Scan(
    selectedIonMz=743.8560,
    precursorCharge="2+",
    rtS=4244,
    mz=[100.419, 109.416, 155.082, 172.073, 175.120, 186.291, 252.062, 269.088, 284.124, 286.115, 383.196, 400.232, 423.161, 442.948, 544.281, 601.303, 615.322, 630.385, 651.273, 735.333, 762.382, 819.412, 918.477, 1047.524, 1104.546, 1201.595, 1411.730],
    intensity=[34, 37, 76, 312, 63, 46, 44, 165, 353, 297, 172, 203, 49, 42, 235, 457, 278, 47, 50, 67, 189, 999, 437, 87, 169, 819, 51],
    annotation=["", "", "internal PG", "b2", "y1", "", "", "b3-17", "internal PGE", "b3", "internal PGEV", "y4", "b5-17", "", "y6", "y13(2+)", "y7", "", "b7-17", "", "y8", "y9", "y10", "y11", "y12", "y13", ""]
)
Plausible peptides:
1. NGNPGEVGFAGSPGAR - near certain
Modified residues: none; Elemental formula: C62H95N21O22; Calculated mass: 1485.6961 Da; Precursor error: +0.9 ppm; Matched intensity: 94%; Backbone bonds with an ion: 11 of 15; Protein match: Collagen alpha-2(V) chain (COL5A2, P05997); Protein's organism: Homo sapiens; Neutral mass: 1485.697 Da

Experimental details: Species of origin: Homo sapiens. Experimental condition: material: cultured cells; method: SILAC triplex (light, medium, heavy), Q Exactive HCD DDA; mixed cell types: embryonic stem cells, embryonic stem cell-derived MSC, bone marrow-derived MSC; extract: nuclear protein fraction; fraction: 4. Proteins were subjected to digestion with trypsin. Fragmentation technique: HCD.